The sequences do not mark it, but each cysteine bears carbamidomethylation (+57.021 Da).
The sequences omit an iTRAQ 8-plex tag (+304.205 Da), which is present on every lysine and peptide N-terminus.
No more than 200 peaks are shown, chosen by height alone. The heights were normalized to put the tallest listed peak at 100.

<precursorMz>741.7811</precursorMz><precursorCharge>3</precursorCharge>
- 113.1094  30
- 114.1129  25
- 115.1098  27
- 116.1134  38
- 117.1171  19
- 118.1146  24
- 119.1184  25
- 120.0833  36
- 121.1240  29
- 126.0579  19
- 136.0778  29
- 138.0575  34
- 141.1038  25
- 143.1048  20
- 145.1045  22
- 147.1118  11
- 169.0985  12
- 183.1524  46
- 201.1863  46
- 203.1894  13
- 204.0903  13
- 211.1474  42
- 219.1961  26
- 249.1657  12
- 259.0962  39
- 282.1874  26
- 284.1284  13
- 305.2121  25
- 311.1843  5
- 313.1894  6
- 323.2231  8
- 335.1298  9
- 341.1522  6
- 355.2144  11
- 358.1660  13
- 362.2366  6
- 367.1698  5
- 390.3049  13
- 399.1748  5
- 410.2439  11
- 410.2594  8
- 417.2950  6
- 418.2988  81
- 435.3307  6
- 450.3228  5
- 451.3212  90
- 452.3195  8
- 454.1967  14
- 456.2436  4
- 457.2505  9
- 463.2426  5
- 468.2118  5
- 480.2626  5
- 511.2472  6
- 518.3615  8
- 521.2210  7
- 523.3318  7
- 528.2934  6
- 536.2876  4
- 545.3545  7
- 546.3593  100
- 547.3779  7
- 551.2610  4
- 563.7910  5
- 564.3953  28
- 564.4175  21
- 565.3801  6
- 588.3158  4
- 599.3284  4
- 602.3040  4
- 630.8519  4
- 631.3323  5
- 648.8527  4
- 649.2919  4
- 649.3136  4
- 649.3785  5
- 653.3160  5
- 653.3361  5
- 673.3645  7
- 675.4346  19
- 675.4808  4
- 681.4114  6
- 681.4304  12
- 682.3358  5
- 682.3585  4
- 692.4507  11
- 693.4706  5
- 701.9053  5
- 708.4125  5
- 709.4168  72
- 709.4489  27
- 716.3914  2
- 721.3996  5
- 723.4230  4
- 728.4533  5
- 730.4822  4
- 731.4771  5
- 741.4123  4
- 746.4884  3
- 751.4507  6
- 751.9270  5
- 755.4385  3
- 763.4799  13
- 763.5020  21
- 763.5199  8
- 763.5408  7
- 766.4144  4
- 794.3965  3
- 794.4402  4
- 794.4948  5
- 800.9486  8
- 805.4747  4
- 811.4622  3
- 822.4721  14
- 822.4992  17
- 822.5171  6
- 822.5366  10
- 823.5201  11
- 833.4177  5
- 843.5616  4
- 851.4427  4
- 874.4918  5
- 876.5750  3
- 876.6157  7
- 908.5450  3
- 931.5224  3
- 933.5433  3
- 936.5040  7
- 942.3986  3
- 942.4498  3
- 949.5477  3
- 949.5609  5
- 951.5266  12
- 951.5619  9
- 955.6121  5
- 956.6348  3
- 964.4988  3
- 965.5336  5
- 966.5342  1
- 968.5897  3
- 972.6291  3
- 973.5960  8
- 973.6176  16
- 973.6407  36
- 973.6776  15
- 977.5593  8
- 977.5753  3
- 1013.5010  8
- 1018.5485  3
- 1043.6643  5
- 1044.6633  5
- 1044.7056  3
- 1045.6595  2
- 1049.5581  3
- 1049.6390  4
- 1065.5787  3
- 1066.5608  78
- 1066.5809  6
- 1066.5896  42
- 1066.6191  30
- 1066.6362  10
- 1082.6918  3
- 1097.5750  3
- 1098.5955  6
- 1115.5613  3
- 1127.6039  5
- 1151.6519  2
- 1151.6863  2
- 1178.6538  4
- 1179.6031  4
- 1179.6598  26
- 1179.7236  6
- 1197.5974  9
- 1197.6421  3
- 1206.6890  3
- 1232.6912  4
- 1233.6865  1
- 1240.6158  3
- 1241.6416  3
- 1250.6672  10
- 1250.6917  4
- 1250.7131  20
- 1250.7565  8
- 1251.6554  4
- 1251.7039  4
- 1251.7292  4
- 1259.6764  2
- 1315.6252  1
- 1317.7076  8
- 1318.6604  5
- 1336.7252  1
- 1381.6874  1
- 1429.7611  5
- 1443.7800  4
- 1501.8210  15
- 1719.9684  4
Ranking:
- IQYIEDLAPLAQLK (0.99)
PTMs: only the fixed ones | Theoretical neutral mass: 2222.3136 Da | Error: +3.5 ppm | Cleavages seen: 13 of 13 | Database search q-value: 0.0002 | Measured neutral mass: 2222.321 Da | Order taken from the database: none
Peak annotations: 113.1094 tag reporter; 114.1129 tag reporter; 115.1098 tag reporter; 116.1134 tag reporter; 117.1171 tag reporter; 118.1146 tag reporter; 119.1184 tag reporter; 136.0778 Y immonium; 305.2121 cleaved tag; 313.1894 int. LAQ; 390.3049 a_1; 410.2439 int. PLAQ; 418.2988 b_1; 451.3212 y_1; 518.3615 a_2; 546.3593 b_2; 547.3779 y_2-NH3; 564.3953 y_2; 675.4346 y_3-NH3; 681.4304 a_3; 692.4507 y_3; 709.4168 b_3; 746.4884 y_4-NH3; 763.5020 y_4; 805.4747 b_4-NH3; 822.4992 b_4; 876.5750 y_5; 933.5433 b_5-H2O; 951.5619 b_5; 973.6407 y_6; 1044.6633 y_7; 1045.6595 y_7 isotope; 1049.5581 b_6-NH3; 1066.5809 b_6; 1179.6598 b_7; 1232.6912 b_8-H2O; 1233.6865 b_8-H2O isotope; 1250.7131 b_8

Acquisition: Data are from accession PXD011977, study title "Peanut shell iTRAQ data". The sample was sourced from Arachis hypogaea. Recorded for this sample: run type: fraction series; material: shell; extract: high-pH reversed-phase peptide fraction; itraq channels: mixed treatment conditions. The peptides result from digestion with trypsin. Tandem mass spectra were obtained on TripleTOF 5600.